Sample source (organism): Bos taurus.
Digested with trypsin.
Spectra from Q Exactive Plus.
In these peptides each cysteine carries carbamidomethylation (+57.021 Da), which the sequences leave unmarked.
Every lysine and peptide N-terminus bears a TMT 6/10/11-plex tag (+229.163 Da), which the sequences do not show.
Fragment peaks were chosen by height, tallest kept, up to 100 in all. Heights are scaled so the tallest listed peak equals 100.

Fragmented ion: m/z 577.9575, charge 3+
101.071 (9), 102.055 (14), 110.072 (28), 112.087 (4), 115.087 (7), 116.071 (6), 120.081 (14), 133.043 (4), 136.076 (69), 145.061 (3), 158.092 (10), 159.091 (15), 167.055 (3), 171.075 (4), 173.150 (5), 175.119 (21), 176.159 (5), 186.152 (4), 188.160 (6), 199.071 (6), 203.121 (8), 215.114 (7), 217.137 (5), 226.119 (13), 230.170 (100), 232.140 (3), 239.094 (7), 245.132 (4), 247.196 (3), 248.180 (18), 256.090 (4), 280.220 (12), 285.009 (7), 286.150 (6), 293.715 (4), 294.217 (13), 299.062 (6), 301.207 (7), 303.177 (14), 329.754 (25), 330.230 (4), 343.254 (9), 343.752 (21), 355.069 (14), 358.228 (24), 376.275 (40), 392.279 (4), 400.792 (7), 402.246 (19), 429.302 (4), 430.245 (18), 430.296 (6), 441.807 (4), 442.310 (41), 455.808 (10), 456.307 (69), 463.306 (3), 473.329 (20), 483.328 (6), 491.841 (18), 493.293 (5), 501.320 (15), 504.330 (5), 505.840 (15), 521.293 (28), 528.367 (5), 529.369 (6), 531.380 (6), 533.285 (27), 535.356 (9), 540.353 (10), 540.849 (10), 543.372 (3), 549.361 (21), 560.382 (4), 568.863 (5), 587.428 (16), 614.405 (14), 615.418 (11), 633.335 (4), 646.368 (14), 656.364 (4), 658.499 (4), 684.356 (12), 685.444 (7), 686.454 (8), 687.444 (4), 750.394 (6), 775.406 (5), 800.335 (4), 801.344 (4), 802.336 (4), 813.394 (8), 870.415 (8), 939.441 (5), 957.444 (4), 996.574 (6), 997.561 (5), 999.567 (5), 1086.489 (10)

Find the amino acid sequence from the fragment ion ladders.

The precursor at m/z 577.9575 with charge 3+ has a neutral mass of 1730.851 Da.

The y ions, taken from the C-terminus, build up from water plus a proton (19.018):
y1 175.119: +156.101 = R
y2 232.140: +57.021 = G
y3 303.177: +71.037 = A
y4 402.246: +99.069 = V
y5 533.285: +131.039 = M
y6 646.368: +113.083 = L/I
y7 775.406: +129.038 = E
Gap from the last y ion to MH+: 956.45 = a gap, left open

b ladder as read from the N-terminus, with a proton (1.007) as the base:
b1 358.228: +357.221 = Q with the terminal +229.16
b2 521.293: +163.065 = Y
b3 684.356: +163.063 = Y
b4 813.394: +129.038 = E
b5 870.415: +57.021 = G
b6 957.444: +87.029 = S
b7 1086.489: +129.045 = E

Sequence matched: QYYEGSEIMVAGR (theoretical mass 1730.850 Da). Note that the steps do not separate L from I.

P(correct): 0.99
Marked peaks:
y1	175.119
y2	232.140
y3	303.177
y4	402.246
y5	533.285
y6	646.368
y7	775.406
b1	358.228
b2	521.293
b3	684.356
b4	813.394
b5	870.415
b6	957.444
b7	1086.489
y1-NH3	158.092
y2-NH3	215.114
y3-NH3	286.150
b6-H2O	939.441
a1	330.230
a2	493.293
a3	656.364
imm(Q)	101.071
imm(E)	102.055
imm(R-NH3)	112.087
imm(Y)	136.076
cleaved tag	230.170
Likely also present: LSALAAGDGSGYTCR [z=3] - b3 501.320, b4 614.405, b5 685.444, y7 800.335